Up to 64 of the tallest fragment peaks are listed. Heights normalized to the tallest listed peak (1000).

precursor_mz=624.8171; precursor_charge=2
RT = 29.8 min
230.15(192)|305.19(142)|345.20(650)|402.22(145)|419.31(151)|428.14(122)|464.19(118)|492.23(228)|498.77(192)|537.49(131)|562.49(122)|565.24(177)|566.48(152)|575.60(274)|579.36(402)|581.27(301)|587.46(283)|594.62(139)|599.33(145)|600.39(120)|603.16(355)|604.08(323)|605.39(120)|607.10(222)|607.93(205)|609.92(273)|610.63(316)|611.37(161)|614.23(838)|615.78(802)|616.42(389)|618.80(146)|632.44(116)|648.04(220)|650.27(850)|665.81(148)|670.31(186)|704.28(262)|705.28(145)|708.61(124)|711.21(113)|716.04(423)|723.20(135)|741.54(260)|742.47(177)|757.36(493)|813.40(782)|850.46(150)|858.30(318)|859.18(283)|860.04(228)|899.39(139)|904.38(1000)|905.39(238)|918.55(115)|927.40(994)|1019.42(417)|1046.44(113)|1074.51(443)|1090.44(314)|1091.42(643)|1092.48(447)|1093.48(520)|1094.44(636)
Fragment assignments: 904.38 y7 | 927.40 b6 | 650.27 b4 | 615.78 p-18^2+ | 813.40 b5 | 345.20 b1 | 757.36 y6 | 1074.51 b7 | 579.36 b3 | 905.39 y7 M+1 | 492.23 b2 | 670.31 y5 | 599.33 y4 | 305.19 y2-17 | 464.19 a2
Candidates, best first:
#1 (+229.16)-DFSAYNFR: 99%
Modified residues: a TMT 6/10/11-plex tag on the N-terminus
Formula: C55[13C]4H82N13[15N]O16
Error: +4.7 ppm
Cleavages seen: 7 of 7
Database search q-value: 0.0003
Protein: Cathepsin O (Ctso, Q8BM88)
Taxon: Mus musculus
Precursor neutral mass: 1247.620 Da
Stretches of unproven order: none

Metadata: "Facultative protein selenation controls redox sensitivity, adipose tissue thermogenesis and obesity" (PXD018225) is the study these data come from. The sample material stems from Mus musculus. Protein digestion was performed with trypsin. Tandem mass spectra were obtained on LTQ Orbitrap Velos by means of CID fragmentation. Fragment tolerance: 0.5 m/z.